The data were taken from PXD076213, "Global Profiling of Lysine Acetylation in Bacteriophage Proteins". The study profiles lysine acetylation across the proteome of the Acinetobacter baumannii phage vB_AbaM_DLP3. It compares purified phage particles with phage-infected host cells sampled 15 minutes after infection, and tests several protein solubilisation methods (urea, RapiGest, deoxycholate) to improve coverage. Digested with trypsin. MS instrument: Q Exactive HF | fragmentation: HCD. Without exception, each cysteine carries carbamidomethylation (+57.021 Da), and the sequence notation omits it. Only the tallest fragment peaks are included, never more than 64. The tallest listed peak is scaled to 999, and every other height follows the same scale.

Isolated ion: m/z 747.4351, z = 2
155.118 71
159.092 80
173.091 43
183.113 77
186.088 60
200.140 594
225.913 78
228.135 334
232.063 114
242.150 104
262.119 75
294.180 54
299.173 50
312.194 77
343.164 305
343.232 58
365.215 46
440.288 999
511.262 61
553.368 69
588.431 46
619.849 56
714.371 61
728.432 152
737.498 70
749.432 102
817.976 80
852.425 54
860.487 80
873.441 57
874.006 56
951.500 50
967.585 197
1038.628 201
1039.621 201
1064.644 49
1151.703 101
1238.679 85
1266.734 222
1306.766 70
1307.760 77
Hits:
1. NIDIATELALPPVK (99%)
Modified residues: none
Share of listed intensity explained: 60%
Order taken from the database: N1-I2, T6-E7, L8-A9, P12-K14
Marked peaks: [(440.288, "y4"), (200.140, "a2"), (228.135, "b2"), (343.164, "b3"), (1266.734, "y12"), (1038.628, "y10"), (967.585, "y9"), (1151.703, "y11"), (737.498, "y7"), (553.368, "y5"), (343.232, "y3"), (294.180, "int(PPV)"), (173.091, "int(AT)")]